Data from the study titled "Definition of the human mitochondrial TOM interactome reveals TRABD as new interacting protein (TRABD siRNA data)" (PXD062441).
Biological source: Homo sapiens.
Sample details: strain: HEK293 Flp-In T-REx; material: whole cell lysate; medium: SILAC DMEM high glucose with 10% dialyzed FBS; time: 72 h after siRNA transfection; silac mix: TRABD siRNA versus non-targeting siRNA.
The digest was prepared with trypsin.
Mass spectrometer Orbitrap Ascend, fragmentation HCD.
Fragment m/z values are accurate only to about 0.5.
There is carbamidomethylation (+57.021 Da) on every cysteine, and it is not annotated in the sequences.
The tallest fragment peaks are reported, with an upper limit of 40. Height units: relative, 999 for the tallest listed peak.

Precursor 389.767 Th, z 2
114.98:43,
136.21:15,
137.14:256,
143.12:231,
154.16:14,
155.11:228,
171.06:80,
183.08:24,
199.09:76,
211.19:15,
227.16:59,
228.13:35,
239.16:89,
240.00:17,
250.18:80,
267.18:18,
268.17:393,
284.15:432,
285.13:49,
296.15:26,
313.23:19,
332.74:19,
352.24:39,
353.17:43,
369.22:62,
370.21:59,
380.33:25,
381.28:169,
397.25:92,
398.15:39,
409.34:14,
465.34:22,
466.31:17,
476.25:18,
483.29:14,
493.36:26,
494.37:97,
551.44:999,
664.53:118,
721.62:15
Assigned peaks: 551.44: y5, 268.17: y2, 137.14: y1-H2O, 155.11: y1, 381.28: y3, 664.53: y6, 494.37: y4, 250.18: y2-H2O, 285.13: b4, 114.98: b2, 228.13: b3, 493.36: b6-H2O, 380.33: b5-H2O, 267.18: b4-H2O
Candidates:
1) GGLGLILK(+8) - 0.99
Explained intensity: 62%
Bonds covered: 6 of 7
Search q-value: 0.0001
From protein: 26S proteasome non-ATPase regulatory subunit 10 (PSMD10, O75832)
Position in protein: 214-221